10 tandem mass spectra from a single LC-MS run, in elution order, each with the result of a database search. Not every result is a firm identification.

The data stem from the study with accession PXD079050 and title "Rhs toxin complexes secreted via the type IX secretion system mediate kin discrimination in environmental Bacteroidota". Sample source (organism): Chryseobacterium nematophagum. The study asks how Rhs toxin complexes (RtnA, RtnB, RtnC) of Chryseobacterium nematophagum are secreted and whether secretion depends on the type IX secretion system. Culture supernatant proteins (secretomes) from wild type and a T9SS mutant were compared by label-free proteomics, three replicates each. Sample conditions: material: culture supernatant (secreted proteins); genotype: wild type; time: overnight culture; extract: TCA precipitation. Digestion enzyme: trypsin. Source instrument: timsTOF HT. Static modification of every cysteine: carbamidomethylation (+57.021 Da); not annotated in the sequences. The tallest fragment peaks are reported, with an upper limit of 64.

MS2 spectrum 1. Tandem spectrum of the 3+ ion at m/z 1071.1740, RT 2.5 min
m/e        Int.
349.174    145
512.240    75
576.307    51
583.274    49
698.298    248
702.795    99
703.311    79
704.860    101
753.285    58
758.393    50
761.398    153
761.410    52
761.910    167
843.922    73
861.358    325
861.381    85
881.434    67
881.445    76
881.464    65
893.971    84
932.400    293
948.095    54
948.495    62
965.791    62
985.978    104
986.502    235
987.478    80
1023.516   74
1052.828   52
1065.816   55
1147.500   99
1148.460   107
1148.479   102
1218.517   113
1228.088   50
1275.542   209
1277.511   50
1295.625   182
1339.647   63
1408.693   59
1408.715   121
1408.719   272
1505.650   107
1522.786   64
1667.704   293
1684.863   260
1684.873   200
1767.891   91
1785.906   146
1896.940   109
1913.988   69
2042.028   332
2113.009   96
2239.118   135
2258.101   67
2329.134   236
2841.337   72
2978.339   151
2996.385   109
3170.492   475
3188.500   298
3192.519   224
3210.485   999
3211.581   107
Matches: not identified
Neutral mass: 3210.500 Da
Seems to contain ions of: LTTPNKTFNTQAIIYTQGASQAYDAYDSK (3+, m/z 1070.85): y3 349.17, y5 583.27, y6 698.30, y7 861.36, y8 932.40, y12 1275.54

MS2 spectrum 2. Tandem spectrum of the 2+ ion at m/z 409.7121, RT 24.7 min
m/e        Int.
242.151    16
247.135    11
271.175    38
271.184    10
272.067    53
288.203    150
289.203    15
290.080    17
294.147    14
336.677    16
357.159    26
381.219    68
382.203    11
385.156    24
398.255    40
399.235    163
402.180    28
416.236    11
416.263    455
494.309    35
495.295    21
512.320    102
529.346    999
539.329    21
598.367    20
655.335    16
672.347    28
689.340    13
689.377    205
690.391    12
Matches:
1. ECAGIIR [35%]
Neutral mass: 817.410 Da
Peak annotations:
y2 288.20
y5 529.35
y6 689.38
b2 290.08
y2-NH3 271.18
y5-NH3 512.32
y6-NH3 672.35
y6-NH3^2 336.68
b2-H2O 272.07
internal-AGI 242.15
internal-CAGI 402.18

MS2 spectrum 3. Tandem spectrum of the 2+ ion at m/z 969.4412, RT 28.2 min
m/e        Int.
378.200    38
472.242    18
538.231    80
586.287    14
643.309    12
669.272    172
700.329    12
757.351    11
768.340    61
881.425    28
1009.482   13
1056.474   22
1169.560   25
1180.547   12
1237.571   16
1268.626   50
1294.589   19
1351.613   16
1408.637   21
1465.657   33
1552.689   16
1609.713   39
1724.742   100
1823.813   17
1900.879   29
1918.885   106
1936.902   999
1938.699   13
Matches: not identified
Neutral mass: 1936.868 Da
Seems to contain ions of: IVDGSGGGGGGNQLVMCGSSK (2+, m/z 968.95): y4 378.20, b5 472.24, y5 538.23, b7 586.29, b8 643.31, y6 669.27, b9 700.33, b10 757.35, y7 768.34, y8 881.43, y9 1009.48, b13 1056.47, b14 1169.56, y11 1180.55, y12 1237.57, b15 1268.63, y13 1294.59, y14 1351.61, y15 1408.64, y16 1465.66, y17 1552.69, y18 1609.71, y19 1724.74, y20 1823.81

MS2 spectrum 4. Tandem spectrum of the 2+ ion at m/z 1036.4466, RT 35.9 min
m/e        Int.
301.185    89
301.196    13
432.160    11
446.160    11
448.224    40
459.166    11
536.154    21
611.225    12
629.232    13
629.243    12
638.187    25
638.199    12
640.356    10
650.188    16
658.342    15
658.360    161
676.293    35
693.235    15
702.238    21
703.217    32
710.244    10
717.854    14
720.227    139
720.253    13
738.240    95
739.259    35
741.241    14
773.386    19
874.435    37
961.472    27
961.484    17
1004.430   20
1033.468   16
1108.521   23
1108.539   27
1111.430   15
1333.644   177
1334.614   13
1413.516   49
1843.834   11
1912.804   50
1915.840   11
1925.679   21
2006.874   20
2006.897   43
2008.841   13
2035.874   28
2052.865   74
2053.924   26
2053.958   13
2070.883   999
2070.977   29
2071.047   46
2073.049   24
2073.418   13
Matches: no confident match
Neutral mass: 2070.879 Da
Seems to contain ions of: ASCGCTTPQFSTDPIM(+15.99)PGK (2+, m/z 1035.95): y3 301.19, y4 448.22, y6 658.36, y7 773.39, y8 874.44, y9 961.47, y10 1108.54, y12 1333.64

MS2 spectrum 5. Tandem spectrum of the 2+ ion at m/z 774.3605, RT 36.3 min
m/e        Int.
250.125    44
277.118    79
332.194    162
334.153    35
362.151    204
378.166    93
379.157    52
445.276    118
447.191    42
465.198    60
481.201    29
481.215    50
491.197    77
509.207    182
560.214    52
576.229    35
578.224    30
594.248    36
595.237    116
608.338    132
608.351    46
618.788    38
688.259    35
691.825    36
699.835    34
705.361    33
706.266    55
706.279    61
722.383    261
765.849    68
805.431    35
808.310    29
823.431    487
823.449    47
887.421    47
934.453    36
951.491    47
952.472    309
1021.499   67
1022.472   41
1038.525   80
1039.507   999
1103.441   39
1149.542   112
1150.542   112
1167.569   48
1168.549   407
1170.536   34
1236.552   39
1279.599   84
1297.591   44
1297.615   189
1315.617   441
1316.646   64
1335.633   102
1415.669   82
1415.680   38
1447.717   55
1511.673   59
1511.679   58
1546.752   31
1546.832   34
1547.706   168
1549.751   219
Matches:
1. MTFESQTNYLNAK with an M+1 precursor [90%]
Formula: C67H103N17O23S; Neutral mass: 1546.706 Da (M+1 peak)
Peak annotations:
y3 332.19
y4 445.28
y5 608.34
y6 722.38
y7 823.43
y8 951.49
y9 1038.53
y10 1167.57
y12 1415.68
b4 509.21
y6-NH3 705.36
y9-NH3 1021.50
y10-H2O 1149.54
y10-NH3 1150.54
y11-NH3 1297.62
y12-NH3^2 699.84
b3-H2O 362.15
b4-H2O 491.20
b5-H2O 578.22
b6-H2O 706.28
b7-NH3 808.31
a4 481.22
internal-TFE 378.17
internal-TFES 465.20

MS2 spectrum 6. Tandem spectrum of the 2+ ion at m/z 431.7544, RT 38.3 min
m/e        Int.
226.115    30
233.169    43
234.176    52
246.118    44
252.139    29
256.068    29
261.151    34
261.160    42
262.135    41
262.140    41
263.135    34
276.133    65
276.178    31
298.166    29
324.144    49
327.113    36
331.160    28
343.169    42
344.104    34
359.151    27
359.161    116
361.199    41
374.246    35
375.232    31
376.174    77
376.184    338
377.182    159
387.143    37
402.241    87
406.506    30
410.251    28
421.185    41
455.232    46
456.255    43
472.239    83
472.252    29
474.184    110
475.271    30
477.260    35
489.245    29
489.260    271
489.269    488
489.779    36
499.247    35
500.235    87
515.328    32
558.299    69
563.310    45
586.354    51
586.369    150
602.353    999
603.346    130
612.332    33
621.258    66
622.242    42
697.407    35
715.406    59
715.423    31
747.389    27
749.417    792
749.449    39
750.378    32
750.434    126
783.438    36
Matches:
1. LFILNDK [85%]
Formula: C41H67N9O11; Neutral mass: 861.494 Da
Peak annotations:
y2 262.14
y3 376.18
y4 489.27
y5 602.35
y6 749.42
b2 261.16
b3 374.25
y3-NH3 359.16
y4-NH3 472.24
a2 233.17

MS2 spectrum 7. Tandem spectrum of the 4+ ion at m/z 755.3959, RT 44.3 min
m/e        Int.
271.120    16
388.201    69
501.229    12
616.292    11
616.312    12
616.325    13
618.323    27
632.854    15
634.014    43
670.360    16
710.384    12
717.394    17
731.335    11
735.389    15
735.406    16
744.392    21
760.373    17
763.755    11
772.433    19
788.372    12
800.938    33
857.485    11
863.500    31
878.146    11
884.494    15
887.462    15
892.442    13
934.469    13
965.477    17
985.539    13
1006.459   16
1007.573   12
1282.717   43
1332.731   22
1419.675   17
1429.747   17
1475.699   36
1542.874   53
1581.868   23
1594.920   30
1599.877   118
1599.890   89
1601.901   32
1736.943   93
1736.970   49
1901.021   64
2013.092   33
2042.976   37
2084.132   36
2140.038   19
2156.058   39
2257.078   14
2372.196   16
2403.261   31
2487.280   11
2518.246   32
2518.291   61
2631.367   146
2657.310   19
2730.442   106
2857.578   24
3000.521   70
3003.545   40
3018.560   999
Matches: no peptide assigned
Neutral mass: 3017.554 Da

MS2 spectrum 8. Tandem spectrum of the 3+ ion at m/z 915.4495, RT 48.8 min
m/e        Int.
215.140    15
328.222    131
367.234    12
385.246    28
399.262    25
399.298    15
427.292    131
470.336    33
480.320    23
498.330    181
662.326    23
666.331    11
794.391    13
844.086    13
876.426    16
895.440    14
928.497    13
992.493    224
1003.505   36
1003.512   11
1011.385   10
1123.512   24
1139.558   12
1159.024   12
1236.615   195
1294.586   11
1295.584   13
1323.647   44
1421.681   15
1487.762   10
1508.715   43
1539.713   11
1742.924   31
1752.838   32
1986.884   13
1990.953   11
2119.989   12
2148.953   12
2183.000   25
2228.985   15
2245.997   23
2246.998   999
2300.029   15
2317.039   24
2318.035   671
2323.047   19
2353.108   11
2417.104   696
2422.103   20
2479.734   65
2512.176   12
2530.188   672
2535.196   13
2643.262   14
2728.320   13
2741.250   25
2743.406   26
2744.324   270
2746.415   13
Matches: no reliable match
Neutral mass: 2743.327 Da
Seems to contain ions of: TLIVAPYTTHCYSPFPTQCLM(+15.99)VK (3+, m/z 915.11): b2 215.14, b3 328.22, b4 427.29, b5 498.33, y5 666.33, y6 794.39, y7 895.44, y8 992.49, y9 1139.56, y10 1236.62, y11 1323.65, y17 2148.95, y18 2246.00, y19 2317.04

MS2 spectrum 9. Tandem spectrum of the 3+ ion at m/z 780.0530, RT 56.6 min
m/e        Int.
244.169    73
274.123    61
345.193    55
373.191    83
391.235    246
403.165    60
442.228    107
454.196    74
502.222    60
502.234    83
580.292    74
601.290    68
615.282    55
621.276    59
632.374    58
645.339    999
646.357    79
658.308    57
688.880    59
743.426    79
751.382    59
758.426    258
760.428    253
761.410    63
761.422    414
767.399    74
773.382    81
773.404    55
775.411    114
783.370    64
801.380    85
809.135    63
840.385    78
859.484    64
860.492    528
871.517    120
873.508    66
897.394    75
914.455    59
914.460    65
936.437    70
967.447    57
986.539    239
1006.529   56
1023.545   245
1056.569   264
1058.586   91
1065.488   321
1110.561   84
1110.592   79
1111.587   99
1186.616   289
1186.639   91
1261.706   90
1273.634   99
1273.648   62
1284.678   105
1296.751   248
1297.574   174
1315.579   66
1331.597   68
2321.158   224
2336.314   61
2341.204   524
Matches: no peptide assigned
Neutral mass: 2337.137 Da

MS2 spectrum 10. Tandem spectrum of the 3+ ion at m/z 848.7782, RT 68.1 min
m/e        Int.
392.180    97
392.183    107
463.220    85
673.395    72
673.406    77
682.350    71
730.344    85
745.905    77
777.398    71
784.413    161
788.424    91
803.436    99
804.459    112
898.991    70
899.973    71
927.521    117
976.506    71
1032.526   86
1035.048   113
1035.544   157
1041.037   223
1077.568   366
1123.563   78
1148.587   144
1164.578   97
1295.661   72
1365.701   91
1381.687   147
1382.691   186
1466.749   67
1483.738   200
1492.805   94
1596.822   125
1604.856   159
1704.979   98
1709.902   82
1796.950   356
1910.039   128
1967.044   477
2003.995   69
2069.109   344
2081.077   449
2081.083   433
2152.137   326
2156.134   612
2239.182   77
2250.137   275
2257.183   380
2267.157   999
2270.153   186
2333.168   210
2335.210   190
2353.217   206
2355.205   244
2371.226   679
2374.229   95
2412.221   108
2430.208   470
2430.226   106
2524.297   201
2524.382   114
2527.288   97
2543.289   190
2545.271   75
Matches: unassigned
Neutral mass: 2543.313 Da